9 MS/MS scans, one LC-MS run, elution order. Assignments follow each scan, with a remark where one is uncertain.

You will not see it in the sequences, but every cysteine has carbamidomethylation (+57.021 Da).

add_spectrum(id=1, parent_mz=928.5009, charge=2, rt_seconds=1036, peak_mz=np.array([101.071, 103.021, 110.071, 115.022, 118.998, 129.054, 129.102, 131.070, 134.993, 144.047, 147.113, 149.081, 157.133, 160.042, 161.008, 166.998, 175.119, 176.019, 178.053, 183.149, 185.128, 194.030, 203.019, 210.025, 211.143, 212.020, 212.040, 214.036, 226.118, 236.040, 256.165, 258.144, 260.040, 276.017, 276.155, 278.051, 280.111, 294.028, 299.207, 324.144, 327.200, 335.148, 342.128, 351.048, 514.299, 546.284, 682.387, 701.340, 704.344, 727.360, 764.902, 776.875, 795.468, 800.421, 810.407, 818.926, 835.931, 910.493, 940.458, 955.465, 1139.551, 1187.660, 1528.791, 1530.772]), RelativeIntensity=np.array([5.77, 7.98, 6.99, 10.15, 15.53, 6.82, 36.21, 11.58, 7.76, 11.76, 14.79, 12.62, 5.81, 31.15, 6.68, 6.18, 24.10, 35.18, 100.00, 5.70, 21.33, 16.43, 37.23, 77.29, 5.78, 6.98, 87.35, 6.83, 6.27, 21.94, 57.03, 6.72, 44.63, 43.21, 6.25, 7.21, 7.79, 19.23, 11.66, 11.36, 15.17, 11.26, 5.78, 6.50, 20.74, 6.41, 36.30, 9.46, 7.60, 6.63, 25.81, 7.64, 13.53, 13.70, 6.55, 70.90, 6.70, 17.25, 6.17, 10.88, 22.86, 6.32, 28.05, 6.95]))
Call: LAAAPEDTVQNRVTLEK at M+1 (very likely, 90%)
Peak labels:
- imm. Q, 101.071
- y1-H2O, 129.102
- y1, 147.113
- a2, 157.133
- b2, 185.128
- b3, 256.165
- y2-H2O, 258.144
- y2, 276.155
- a4, 299.207
- b4, 327.200
- y13^2, 764.902
- y14^2, 800.421
- y15^2, 835.931
- y10, 1187.660
- y13, 1528.791

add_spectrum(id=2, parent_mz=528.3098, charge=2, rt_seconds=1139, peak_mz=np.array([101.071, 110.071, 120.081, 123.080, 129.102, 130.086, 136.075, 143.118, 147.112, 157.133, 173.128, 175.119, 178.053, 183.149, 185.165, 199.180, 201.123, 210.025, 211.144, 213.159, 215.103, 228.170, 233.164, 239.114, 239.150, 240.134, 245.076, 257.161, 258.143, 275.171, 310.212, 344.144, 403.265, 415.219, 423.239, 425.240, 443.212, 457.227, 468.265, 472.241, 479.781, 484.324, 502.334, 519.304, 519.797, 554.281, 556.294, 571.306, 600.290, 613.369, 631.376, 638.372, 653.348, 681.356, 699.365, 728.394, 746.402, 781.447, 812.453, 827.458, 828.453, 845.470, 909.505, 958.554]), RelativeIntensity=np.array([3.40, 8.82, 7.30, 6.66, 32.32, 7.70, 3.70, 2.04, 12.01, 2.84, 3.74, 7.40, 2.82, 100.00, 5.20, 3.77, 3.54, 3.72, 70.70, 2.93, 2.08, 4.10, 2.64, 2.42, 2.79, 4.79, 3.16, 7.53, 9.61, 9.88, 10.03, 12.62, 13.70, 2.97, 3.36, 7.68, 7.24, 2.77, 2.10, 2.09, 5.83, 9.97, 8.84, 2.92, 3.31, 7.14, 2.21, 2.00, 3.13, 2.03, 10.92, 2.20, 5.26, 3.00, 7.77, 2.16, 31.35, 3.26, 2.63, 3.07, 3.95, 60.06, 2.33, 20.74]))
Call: PLVDEVKQK (near certain, 99%)
Peak labels:
- imm. Q, 101.071
- y1-H2O, 129.102
- y1-NH3, 130.086
- y1, 147.112
- a2, 183.149
- internal LV-CO, 185.165
- b2, 211.144
- internal LV, 213.159
- internal VD, 215.103
- internal VK, 228.170
- internal DE, 245.076
- y2-H2O, 257.161
- y2-NH3, 258.143
- y2, 275.171
- b3, 310.212
- internal VDE, 344.144
- y3, 403.265
- y7^2, 423.239
- b4, 425.240
- internal VDEV, 443.212
- internal LVDE, 457.227
- internal DEVK, 472.241
- y8^2, 479.781
- y4-H2O, 484.324
- y4, 502.334
- precursor-H2O^2, 519.304
- precursor-NH3^2, 519.797
- b5, 554.281
- y5-H2O, 613.369
- y5, 631.376
- b6, 653.348
- y6-H2O, 728.394
- y6, 746.402
- b7, 781.447
- y7-H2O, 827.458
- y7, 845.470
- b8, 909.505
- y8, 958.554

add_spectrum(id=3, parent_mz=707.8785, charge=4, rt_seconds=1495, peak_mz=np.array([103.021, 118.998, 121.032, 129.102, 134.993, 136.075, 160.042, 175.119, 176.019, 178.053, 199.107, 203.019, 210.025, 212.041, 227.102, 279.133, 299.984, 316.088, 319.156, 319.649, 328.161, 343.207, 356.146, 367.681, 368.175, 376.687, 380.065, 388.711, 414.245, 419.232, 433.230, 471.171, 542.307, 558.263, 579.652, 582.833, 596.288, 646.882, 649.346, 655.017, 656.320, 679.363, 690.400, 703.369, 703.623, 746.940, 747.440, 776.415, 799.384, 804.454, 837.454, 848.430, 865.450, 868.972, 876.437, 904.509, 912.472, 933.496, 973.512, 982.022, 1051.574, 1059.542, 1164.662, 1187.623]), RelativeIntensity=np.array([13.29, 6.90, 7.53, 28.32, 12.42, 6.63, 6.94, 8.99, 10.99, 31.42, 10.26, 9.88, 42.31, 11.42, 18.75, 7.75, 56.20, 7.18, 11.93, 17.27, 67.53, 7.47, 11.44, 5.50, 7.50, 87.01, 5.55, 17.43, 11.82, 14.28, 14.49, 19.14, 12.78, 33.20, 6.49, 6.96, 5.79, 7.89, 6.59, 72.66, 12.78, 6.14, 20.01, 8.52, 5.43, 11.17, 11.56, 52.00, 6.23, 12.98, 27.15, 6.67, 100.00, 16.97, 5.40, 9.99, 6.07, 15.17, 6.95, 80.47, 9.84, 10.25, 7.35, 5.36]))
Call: QSRGEPPLPEEDLSKLFKPHQAPAR at M+1 (near certain, 99%)
Peak labels:
- y1, 175.119
- internal EP-CO, 199.107
- internal EP, 227.102
- b6-H2O^2, 319.156
- b6-NH3^2, 319.649
- b6^2, 328.161
- y3, 343.207
- internal PEE, 356.146
- b7-H2O^2, 367.681
- b7-NH3^2, 368.175
- b7^2, 376.687
- y7^2, 388.711
- y4, 414.245
- b8^2, 433.230
- internal PEED, 471.171
- y5, 542.307
- b5, 558.263
- y15^3, 579.652
- y10^2, 582.833
- y11^2, 646.882
- y17^3, 655.017
- y6, 679.363
- y12^2, 690.400
- precursor-NH3^4, 703.369
- precursor-NH3^4+i, 703.623
- y13^2, 746.940
- y13^2+i, 747.440
- y7, 776.415
- y14^2, 804.454
- a8, 837.454
- b8-NH3, 848.430
- b8, 865.450
- y15^2, 868.972
- y8, 904.509
- y16^2, 933.496
- y17-NH3^2, 973.512
- y17^2, 982.022
- y9, 1051.574
- y10, 1164.662

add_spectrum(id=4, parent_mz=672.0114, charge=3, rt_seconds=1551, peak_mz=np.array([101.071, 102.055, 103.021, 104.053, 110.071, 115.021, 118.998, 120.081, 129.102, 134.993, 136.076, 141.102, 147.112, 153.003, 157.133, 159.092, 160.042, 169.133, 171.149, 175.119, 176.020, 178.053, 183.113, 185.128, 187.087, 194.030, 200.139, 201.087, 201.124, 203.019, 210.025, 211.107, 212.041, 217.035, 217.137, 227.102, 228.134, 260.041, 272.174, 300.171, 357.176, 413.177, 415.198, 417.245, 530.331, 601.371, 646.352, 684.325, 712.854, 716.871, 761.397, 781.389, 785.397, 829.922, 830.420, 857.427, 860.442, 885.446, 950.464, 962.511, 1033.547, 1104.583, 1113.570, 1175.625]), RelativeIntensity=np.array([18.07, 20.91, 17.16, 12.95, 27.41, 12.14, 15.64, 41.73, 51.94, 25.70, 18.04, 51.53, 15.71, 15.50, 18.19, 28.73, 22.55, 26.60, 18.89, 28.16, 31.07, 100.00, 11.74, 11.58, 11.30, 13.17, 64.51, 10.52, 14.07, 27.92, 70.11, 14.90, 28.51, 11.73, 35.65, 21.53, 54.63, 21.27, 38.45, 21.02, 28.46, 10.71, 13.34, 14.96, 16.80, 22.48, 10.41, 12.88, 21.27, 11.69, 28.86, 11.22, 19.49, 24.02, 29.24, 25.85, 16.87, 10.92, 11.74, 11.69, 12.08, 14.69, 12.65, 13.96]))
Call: IWDVEEKTQVAEMLGHK at M+1 (likely, 80%)
Peak labels:
- imm. Q, 101.071
- imm. E, 102.055
- imm. M, 104.053
- imm. H, 110.071
- y1-H2O, 129.102
- y1, 147.112
- imm. W, 159.092
- a2, 272.174
- b2, 300.171
- b3, 415.198
- y7, 785.397
- y15^2, 857.427
- y16^2, 950.464
- y10, 1113.570

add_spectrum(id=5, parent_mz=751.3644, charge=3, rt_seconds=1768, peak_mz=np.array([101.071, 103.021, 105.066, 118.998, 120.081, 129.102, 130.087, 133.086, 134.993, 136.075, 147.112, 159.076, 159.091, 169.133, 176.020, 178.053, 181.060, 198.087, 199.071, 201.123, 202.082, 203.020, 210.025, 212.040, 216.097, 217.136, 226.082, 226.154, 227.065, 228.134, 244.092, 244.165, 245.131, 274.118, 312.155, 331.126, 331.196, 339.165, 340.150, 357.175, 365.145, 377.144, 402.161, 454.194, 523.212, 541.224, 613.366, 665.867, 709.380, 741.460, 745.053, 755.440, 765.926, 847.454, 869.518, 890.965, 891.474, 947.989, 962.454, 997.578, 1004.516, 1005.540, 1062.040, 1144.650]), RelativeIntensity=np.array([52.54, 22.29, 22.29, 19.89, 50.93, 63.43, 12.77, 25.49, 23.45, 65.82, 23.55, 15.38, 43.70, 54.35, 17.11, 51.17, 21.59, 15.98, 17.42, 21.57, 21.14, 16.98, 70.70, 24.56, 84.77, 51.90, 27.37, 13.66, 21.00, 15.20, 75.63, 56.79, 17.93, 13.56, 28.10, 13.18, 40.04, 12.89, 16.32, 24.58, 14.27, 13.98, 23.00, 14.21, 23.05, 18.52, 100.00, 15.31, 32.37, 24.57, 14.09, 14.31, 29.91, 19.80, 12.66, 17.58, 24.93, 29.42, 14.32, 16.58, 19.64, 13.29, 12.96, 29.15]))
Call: SQISELNLLMKETECNGER at M+1 (long shot, 30%)
Peak labels:
- imm. Q, 101.071
- b2-H2O, 198.087
- b2-NH3, 199.071
- b2, 216.097
- b3-NH3, 312.155

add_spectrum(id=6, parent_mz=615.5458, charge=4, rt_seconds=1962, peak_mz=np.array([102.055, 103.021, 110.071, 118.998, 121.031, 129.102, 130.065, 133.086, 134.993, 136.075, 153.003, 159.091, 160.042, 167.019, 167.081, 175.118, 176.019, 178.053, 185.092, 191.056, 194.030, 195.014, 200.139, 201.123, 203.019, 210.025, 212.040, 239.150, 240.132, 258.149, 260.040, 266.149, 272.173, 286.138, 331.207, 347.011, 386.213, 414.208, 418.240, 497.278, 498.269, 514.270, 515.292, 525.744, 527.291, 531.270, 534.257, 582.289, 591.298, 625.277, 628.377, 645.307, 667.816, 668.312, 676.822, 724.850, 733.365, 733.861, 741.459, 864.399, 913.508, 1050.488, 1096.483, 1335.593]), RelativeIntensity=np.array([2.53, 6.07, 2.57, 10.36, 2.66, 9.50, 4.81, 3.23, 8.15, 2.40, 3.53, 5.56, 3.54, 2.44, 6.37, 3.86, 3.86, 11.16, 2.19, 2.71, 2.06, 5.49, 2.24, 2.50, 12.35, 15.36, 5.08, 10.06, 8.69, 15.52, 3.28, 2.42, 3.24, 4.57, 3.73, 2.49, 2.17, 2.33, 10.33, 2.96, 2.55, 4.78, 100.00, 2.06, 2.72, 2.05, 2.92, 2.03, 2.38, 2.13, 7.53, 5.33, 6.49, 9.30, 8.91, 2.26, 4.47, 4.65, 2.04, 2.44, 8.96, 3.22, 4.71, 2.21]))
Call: none found

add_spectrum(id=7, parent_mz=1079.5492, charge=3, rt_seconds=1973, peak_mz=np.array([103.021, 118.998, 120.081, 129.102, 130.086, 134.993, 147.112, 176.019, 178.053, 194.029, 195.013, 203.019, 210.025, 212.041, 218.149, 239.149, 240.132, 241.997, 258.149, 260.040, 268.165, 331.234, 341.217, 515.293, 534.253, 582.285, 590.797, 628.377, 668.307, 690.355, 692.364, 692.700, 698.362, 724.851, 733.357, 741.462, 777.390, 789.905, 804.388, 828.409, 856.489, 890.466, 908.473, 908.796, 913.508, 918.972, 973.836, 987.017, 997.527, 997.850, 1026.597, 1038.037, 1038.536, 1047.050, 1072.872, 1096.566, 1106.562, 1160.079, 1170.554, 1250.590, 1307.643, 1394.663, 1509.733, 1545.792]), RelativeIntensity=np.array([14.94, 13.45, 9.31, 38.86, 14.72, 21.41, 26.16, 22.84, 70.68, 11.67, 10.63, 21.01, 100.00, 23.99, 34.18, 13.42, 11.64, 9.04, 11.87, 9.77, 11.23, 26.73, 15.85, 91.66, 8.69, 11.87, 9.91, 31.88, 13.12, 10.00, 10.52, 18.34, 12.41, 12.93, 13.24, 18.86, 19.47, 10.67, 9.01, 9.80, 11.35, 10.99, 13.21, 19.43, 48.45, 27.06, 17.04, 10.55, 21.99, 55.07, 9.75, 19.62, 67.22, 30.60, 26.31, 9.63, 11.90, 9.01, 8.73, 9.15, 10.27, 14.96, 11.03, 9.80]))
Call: EDAPVGPHLQSMPSEQIRNQLTAMSSVLAK at M+2 (toss-up, 60%)
Peak labels:
- y1-H2O, 129.102
- y1-NH3, 130.086
- y1, 147.112
- y2, 218.149
- y3, 331.234
- y9-NH3, 890.466
- y27^3, 973.836
- y18^2, 987.017
- precursor-H2O^3, 1072.872
- y21^2, 1160.079
- b24-NH3^2, 1307.643
- b26-NH3^2, 1394.663

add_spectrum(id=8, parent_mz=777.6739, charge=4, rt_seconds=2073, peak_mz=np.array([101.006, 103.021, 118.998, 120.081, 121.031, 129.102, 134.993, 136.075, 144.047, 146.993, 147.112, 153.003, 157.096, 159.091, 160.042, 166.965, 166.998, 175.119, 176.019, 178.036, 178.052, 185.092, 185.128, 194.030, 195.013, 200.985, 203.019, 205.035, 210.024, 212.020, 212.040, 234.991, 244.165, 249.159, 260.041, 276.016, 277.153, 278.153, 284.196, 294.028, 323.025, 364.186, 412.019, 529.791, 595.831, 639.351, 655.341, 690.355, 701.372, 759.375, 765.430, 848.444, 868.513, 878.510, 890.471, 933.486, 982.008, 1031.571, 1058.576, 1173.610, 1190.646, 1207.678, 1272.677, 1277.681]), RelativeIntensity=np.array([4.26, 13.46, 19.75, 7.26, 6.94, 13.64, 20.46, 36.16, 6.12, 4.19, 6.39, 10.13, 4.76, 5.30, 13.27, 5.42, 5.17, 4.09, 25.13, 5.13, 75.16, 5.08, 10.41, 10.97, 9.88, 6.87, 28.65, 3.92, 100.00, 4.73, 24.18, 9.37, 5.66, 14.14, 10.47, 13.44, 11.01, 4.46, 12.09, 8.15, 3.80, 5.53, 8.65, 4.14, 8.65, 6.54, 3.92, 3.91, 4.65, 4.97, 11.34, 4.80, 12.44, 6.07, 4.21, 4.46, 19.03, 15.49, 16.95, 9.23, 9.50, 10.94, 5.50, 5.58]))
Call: VKLDDLLAYLPSSDTPLLKDTTPTHQPK at M+1 (toss-up, 60%)
Peak labels:
- y1-H2O, 129.102
- imm. Y, 136.075
- y1, 147.112
- y2, 244.165
- b5-H2O^2, 277.153
- y6-NH3, 690.355
- b8, 868.513
- y17^2, 933.486
- y18^2, 982.008
- b9, 1031.571

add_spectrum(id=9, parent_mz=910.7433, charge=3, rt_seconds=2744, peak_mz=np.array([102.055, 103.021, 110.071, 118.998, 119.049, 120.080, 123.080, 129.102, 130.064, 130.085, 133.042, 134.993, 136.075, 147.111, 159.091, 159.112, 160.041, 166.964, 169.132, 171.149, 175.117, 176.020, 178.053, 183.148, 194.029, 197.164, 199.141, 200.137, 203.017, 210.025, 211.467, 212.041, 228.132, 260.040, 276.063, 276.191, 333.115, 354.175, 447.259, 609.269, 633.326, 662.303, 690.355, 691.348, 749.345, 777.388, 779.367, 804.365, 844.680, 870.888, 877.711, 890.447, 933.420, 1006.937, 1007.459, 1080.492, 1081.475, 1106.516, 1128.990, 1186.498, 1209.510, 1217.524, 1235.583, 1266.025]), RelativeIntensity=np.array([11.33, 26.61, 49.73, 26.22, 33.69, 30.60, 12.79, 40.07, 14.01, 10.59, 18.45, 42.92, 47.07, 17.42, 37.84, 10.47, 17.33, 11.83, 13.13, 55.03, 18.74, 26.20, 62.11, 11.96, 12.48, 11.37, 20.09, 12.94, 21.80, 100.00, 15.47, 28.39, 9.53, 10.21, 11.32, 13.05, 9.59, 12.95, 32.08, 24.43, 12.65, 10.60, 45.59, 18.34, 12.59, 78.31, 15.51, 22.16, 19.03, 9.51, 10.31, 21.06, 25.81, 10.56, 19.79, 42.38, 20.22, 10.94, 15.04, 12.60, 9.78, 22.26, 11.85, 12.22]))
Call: VVCDEN[Deamidated]GSKGYGFVHFETQEAAER (toss-up, 45%) / VVCDENGSKGYGFVHFETQEAAER at M+1 (long shot, 10%)
Peak labels for the first candidate:
- imm. E, 102.055
- imm. H, 110.071
- imm. F, 120.080
- imm. C(cam), 133.042
- imm. Y, 136.075
- a2, 171.149
- y1, 175.117
- b2, 199.141
- y10^2, 609.269
- y7, 804.365
- y22^3, 844.680
- y15^2, 870.888
- y23^3, 877.711
- y8, 933.420
- y9, 1080.492
- y20^2, 1128.990
- y21^2, 1186.498
- y10, 1217.524

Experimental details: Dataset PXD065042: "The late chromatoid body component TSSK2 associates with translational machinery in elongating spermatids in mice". Source organism: Mus musculus. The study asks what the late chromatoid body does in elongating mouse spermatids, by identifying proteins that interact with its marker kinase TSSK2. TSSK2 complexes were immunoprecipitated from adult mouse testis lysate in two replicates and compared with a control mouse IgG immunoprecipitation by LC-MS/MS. Testis lysate in 1% Triton X-100; co-IP with anti-TSSK2 or mouse IgG on Protein G Dynabeads; on-bead digestion; nano-LC C18 40 min gradient; Q Exactive HF DDA top-10 HCD; Mascot/Proteome Discoverer search. Sample details: strain: C57BL/6; material: testis lysate; treatment: anti-TSSK2 immunoprecipitation; extract: co-immunoprecipitation on Protein G beads. Protease used: trypsin. Note that the data were acquired on Q Exactive HF with HCD fragmentation.